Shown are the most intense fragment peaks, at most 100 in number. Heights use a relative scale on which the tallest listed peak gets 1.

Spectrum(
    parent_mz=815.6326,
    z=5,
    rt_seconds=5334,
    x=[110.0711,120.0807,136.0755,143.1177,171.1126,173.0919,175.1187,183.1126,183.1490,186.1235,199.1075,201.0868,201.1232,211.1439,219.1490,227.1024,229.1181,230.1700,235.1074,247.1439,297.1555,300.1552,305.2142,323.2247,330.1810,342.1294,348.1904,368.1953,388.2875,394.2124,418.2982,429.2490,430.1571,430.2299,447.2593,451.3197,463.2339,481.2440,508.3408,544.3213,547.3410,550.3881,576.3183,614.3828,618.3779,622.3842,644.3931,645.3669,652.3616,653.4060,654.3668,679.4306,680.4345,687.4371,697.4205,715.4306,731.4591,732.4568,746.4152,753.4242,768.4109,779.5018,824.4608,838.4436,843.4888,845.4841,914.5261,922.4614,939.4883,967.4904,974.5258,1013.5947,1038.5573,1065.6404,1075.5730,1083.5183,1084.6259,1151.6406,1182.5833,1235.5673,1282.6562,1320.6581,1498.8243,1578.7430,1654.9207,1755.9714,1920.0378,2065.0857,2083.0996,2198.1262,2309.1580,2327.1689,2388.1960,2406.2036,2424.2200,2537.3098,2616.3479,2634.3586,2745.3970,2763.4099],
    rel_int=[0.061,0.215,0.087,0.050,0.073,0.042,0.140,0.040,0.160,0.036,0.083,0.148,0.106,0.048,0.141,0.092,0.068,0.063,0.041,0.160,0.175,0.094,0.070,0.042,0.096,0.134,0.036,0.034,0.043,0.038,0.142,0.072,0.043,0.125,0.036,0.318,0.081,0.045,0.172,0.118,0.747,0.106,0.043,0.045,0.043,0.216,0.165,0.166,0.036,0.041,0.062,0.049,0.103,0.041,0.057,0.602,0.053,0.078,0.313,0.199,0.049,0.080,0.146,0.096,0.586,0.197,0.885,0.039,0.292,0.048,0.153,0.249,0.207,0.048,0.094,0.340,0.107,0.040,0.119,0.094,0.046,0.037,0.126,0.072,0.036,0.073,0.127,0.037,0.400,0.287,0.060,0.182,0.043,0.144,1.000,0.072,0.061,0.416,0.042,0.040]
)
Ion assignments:
y1	175.1187
y4	544.3213
y5	645.3669
y6	746.4152
y7	845.4841
y8	974.5258
y9	1075.5730
y13	1498.8243
y14	1654.9207
y15	1755.9714
b1	418.2982
b2	547.3410
b3	644.3931
b4	715.4306
b5	843.4888
b6	914.5261
b7	1013.5947
b8	1084.6259
y17-NH3	2065.0857
y19-NH3	2309.1580
y20-NH3	2406.2036
y22-NH3	2616.3479
b4-H2O	697.4205
a4	687.4371
int(PAQ)	297.1555
int(VAE)	300.1552
int(PED)	342.1294
int(PAQA)	368.1953
imm(Y)	136.0755
cleaved tag	305.2142
Leading candidate: (+304.21)-IEPAQAVAEVEPLPEDYYTRPVNLTEVTTLQQR - almost certain
Theoretical neutral mass: 4073.1282 Da | Intensity explained: 42% | Backbone bonds with an ion: 18 of 32 | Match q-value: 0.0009 | Neutral mass: 4073.127 Da | Stretches of unproven order: E9-Y18, P21-L24, L30-Q32

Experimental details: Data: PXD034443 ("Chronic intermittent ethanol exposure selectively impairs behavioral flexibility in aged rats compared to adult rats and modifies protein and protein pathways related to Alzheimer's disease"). Origin (species): Rattus norvegicus. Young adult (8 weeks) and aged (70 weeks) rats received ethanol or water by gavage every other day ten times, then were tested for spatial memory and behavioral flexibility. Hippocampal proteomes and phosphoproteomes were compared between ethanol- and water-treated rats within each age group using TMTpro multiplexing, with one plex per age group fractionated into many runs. Recorded for this sample: material: hippocampus; time: young adult (8 weeks old at start); tmt mix: ethanol gavage and water gavage rats; fraction: 18. Protease used: trypsin. Spectra were acquired on Q Exactive HF.